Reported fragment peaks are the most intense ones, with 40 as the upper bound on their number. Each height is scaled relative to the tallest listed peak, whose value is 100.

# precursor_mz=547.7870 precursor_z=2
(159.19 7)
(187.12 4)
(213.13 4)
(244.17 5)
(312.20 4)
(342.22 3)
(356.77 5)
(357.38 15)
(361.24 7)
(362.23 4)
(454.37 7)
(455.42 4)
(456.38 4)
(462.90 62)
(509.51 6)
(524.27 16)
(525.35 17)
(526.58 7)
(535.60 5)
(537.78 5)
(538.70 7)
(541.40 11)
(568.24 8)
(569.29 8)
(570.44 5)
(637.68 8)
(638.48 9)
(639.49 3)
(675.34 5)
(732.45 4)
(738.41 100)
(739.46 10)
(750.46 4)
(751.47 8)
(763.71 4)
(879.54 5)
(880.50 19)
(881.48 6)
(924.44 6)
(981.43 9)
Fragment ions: 738.41 y6, 924.44 y7 +W, 462.90 y7^2, 981.43 y8 +G, 357.38 b3 +IGW, 454.37 b4 +P, 525.35 b5 +A, 159.19 imm W, 739.46 y6+i
First choice: IGWPAFFEK (near certain, 99%)
Mods: none; Chemical formula: C56H75N11O12; Theoretical neutral mass: 1093.5597 Da; Precursor error: -0.2 ppm; Bonds covered: 5 of 8; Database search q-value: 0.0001; Precursor neutral mass: 1093.559 Da

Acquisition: Organisms in this study: Bathymodiolus thermophilus and Bathymodiolus azoricus. The sample: material: gill tissue. Proteins were proteolysed with trypsin. Low-resolution MS/MS; allow 0.5 m/z on fragment masses.